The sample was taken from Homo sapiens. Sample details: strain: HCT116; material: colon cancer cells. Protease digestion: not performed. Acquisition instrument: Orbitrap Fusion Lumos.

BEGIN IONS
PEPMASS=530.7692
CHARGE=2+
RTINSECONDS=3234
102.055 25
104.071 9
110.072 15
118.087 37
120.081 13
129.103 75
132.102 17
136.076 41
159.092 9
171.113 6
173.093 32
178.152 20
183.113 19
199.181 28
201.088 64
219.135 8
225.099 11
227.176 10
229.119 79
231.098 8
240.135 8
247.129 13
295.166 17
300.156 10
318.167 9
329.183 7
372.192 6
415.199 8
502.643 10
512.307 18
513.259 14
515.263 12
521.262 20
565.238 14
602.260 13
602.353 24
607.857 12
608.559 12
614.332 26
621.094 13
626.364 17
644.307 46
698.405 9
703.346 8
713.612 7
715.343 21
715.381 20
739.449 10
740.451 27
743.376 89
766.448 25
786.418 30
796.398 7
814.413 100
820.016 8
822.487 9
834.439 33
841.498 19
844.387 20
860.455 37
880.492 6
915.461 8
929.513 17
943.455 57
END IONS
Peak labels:
118.087: y(1)
247.129: y(2)
318.167: y(3)
860.455: y(7)
201.088: b(2)
329.183: b(3)
515.263: b(4)
644.307: b(5)
743.376: b(6)
372.192: b(6)++
814.413: b(7)
943.455: b(8)
229.119: y(2)-H2O
300.156: y(3)-H2O
796.398: b(7)-H2O
173.093: a(2)
715.381: a(6)
786.418: a(7)
915.461: a(8)
171.113: internal-VA
415.199: internal-WEV
102.055: imm E
159.092: imm W
Suggested sequence: AEKWEVAEV (confidence 0.99)
Elemental formula: C48H73N11O16 | Calculated monoisotopic mass: 1059.5237 Da | Explained intensity: 50% | Bond coverage: 7 of 8 | Protein match: Nuclear pore complex protein Nup205 (NUP205, Q92621) | Residues whose order the peaks leave open: A1-E2